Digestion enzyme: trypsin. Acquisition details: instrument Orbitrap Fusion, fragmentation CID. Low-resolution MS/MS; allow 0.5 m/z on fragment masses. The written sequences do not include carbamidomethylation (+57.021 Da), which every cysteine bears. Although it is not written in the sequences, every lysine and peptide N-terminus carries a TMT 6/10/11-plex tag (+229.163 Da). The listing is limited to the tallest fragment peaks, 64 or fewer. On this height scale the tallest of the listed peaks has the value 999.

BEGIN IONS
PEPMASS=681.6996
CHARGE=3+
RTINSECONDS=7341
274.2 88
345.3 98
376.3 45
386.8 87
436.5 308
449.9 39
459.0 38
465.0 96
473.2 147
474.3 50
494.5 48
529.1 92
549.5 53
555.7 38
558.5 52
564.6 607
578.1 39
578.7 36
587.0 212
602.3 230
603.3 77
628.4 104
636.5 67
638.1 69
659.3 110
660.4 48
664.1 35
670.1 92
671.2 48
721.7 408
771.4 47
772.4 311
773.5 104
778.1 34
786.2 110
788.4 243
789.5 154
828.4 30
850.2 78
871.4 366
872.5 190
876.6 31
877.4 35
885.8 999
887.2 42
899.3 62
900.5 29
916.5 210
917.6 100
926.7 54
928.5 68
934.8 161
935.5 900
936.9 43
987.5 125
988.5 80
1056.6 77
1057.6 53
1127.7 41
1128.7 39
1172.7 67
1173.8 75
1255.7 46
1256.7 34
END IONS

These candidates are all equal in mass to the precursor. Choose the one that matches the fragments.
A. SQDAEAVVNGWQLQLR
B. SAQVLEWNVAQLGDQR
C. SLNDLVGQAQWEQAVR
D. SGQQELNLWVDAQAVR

Pick C, SLNDLVGQAQWEQAVR. Per candidate, the matched b and y ions number 2 for A, 2 for B, 20 for C and 8 for D.

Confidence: very strong, 99%
What each peak is: 274.2 (y_2) | 345.3 (y_3) | 473.2 (y_4) | 602.3 (y_5) | 788.4 (y_6) | 916.5 (y_7) | 987.5 (y_8) | 558.5 (y_9++) | 1172.7 (y_10) | 587.0 (y_10++) | 636.5 (y_11++) | 659.3 (b_4) | 772.4 (b_5) | 386.8 (b_5++) | 871.4 (b_6) | 436.5 (b_6++) | 928.5 (b_7) | 465.0 (b_7++) | 1056.6 (b_8) | 529.1 (b_8++) | 1127.7 (b_9) | 564.6 (b_9++) | 1255.7 (b_10) | 628.4 (b_10++) | 721.7 (b_11++) | 786.2 (b_12++) | 885.8 (b_14++) | 934.8 (b_15++) | 771.4 (y_6-NH3) | 474.3 (y_4 isotope) | 603.3 (y_5 isotope) | 660.4 (b_4 isotope) | 773.5 (b_5 isotope) | 789.5 (y_6 isotope) | 872.5 (b_6 isotope) | 917.6 (y_7 isotope) | 988.5 (y_8 isotope) | 1057.6 (b_8 isotope) | 1256.7 (b_10 isotope)